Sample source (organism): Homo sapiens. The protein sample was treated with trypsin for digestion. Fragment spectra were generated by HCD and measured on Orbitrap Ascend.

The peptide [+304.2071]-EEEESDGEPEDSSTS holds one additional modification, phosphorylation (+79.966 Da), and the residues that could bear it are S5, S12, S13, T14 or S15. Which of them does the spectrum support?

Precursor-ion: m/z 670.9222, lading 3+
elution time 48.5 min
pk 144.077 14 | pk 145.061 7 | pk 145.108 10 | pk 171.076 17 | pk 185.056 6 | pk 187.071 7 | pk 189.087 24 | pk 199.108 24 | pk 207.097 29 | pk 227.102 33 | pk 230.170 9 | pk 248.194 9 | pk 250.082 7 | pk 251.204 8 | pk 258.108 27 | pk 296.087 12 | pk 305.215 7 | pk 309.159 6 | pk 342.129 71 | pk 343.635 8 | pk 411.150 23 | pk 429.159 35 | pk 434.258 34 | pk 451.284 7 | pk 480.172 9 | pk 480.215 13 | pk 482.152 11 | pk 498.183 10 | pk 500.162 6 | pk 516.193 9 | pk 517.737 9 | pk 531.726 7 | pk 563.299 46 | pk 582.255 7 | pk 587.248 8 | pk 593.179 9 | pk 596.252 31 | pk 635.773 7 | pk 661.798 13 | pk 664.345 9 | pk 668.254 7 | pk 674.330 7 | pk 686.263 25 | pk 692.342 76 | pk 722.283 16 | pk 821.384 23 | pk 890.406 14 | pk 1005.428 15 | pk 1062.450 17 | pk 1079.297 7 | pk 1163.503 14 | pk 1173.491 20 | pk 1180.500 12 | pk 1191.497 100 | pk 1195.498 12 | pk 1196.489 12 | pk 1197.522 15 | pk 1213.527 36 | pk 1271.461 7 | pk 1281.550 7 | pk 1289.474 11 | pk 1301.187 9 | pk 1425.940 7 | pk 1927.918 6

The modified residue is S5: [+304.2071]-EEEES[+79.9663]DGEPEDSSTS. The assignment to S5 agrees with y7 at 722.283 and b8 at 1289.474, while the assignment to S12 does not. Putting the modification on S5 matches y7 at 722.283 and b8 at 1289.474; putting it on S13 does not. The evidence from y2 at 207.097, y7 at 722.283 and b8 at 1289.474 fits S5 and not T14.

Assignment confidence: confident, 99%
Peak annotations: 189.09 (y2-H2O), 207.10 (y2), 305.22 (tag ion), 342.13 (PED internal), 429.16 (PEDS internal), 434.26 (b1), 516.19 (PEDSS internal), 563.30 (b2), 664.35 (a3), 674.33 (b3-H2O), 692.34 (b3), 722.28 (y7), 821.38 (b4), 890.41 (b5-H3PO4), 1005.43 (b6-H3PO4), 1062.45 (b7-H3PO4), 1191.50 (b8-H3PO4), 1271.46 (b8-H2O), 1289.47 (b8)